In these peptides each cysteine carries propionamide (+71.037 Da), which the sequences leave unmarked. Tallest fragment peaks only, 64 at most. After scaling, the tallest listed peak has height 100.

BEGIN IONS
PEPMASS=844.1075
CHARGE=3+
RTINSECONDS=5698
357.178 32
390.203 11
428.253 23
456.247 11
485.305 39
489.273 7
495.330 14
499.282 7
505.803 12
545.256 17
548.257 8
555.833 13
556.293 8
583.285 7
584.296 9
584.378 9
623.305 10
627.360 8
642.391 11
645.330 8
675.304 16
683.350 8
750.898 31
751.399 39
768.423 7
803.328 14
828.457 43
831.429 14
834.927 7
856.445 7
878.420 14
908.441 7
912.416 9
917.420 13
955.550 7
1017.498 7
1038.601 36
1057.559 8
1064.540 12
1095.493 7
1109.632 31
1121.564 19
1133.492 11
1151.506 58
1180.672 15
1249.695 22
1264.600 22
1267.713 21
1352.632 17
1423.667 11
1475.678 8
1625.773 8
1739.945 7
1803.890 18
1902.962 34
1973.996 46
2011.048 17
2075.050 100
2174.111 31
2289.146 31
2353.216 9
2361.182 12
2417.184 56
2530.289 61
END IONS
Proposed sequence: LGADVTAVEFLGHVGGVGIDM[Oxidation]EISK (99%)
Molecular formula: C111H180N28O37S; Intensity explained: 46%; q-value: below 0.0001; Precursor neutral mass: 2529.301 Da; Order not shown by the fragments: G2-A3, F10-V14, G16-V17, G18-D20, M21-K25
Peak assignments: 357.178 [b4], 390.203 [EFL internal], 428.253 [a5], 456.247 [b5], 489.273 [VEFL internal], 623.305 [y5], 831.429 [b18-H2O 2+], 856.445 [b9], 908.441 [y8], 1057.559 [y11-CH4SO], 1064.540 [y10], 1121.564 [y11], 1803.890 [y17], 1902.962 [y18], 1973.996 [y19], 2011.048 [y20-CH4SO], 2075.050 [y20], 2174.111 [y21], 2289.146 [y22], 2353.216 [y24-CH4SO], 2417.184 [y24], 2530.289 [parent]
Likely also present: KGPLVFGEPIAASLGTDGTHYWSK, 3+, precursor 844.44. Ions: 495.330 [b5], 583.285 [y4], 828.457 [b8], 878.420 [y7], 1038.601 [b10], 1109.632 [b11], 1151.506 [y10], 1180.672 [b12], 1264.600 [y11], 1267.713 [b13]

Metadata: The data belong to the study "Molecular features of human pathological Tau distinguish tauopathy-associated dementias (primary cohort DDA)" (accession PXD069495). Taxonomy: Homo sapiens. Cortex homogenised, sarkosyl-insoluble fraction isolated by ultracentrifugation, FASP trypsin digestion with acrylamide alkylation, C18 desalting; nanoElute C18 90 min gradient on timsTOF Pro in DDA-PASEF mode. Conditions of this sample: material: cerebral cortex; clinical group: chronic traumatic encephalopathy; extract: sarkosyl-insoluble fraction. Digestion was done with trypsin. Instrument | timsTOF Pro.